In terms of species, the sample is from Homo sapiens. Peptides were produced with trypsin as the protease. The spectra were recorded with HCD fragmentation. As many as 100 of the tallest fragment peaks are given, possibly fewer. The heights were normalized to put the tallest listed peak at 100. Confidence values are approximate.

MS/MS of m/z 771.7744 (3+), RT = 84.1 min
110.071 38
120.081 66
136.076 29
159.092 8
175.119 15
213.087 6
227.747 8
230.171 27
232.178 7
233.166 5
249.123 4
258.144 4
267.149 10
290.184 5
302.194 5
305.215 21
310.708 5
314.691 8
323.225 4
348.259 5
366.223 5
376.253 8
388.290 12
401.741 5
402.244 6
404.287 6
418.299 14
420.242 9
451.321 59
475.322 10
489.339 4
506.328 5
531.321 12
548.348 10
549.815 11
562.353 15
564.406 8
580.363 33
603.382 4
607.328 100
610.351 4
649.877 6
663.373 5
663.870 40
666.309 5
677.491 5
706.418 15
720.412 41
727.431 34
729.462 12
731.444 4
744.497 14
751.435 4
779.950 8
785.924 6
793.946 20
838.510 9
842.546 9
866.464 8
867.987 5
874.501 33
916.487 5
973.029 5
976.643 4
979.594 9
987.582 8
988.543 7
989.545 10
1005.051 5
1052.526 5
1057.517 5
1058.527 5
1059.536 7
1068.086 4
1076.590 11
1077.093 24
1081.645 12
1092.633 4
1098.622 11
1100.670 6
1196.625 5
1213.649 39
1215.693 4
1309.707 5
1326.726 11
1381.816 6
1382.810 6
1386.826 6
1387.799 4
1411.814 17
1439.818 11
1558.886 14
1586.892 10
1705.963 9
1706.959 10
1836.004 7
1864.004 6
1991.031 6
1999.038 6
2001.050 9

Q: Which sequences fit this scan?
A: [TMTpro]-SRPPLQDDLLFFEK[TMTpro]
Certainty: very high
Other contenders: -

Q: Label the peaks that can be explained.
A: y1 at 451.321, y2 at 580.363, y3 at 727.431, y4 at 874.501, y5 at 987.582, y6 at 1100.670, y7 at 1215.693, b2 at 548.348, b7 at 1098.622, b7++ at 549.815, b8 at 1213.649, b8++ at 607.328, b9 at 1326.726, b9++ at 663.870, b10 at 1439.818, b10++ at 720.412, b11 at 1586.892, b11++ at 793.946, y2-H2O at 562.353, b2-NH3 at 531.321, b3-NH3++ at 314.691, b5-NH3 at 838.510, b8-NH3 at 1196.625, b9-NH3 at 1309.707, a10 at 1411.814, a11 at 1558.886, internal PPLQDD at 666.309, F immonium at 120.081, whole tag at 305.215

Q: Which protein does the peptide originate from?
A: Mitochondrial fission regulator 1 (MTFR1, Q15390), residues 99 to 112.

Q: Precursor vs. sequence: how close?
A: Error -0.5 ppm vs. calculated m/z 771.7748.